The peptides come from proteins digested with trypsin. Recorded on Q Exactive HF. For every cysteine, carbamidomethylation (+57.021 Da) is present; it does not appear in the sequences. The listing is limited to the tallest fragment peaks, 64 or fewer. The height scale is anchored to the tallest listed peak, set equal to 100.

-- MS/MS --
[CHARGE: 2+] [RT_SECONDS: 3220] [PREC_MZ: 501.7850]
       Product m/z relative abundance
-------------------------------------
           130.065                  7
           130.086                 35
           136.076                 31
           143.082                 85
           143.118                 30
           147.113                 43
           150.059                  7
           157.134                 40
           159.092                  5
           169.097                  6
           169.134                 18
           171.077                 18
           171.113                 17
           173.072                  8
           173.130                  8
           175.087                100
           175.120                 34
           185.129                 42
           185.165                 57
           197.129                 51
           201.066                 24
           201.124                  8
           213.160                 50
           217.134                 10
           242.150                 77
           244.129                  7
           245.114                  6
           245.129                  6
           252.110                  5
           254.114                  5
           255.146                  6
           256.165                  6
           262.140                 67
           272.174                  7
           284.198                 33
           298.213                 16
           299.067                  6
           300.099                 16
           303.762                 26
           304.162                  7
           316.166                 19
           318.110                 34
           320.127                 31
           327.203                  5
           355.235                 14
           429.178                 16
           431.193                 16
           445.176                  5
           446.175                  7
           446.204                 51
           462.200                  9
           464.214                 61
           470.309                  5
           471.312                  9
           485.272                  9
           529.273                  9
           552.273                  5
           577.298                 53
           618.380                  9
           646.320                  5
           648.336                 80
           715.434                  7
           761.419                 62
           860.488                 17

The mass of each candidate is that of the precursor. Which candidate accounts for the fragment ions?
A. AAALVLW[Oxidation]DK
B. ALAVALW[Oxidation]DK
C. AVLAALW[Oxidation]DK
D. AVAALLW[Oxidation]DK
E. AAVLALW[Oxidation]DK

(E)
How many b and y ions does each candidate match? 7 for A, 8 for B, 8 for C, 7 for D and 10 for E.

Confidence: 90%
Labelled peaks: 147.11 = y_1; 262.14 = y_2; 464.21 = y_3; 577.30 = y_4; 648.34 = y_5; 761.42 = y_6; 860.49 = y_7; 143.08 = b_2; 242.15 = b_3; 355.24 = b_4; 130.09 = y_1-NH3; 244.13 = y_2-H2O; 245.11 = y_2-NH3; 446.20 = y_3-H2O; 143.12 = int(AV-CO); 157.13 = int(LA-CO); 171.11 = int(AV); 185.13 = int(LA); 185.17 = int(VL-CO); 213.16 = int(VL); 284.20 = int(AVL); 298.21 = int(LAL); 316.17 = int(LW[Oxidation]); 318.11 = int(W[Oxidation]D); 431.19 = int(LW[Oxidation]D); 159.09 = imm. W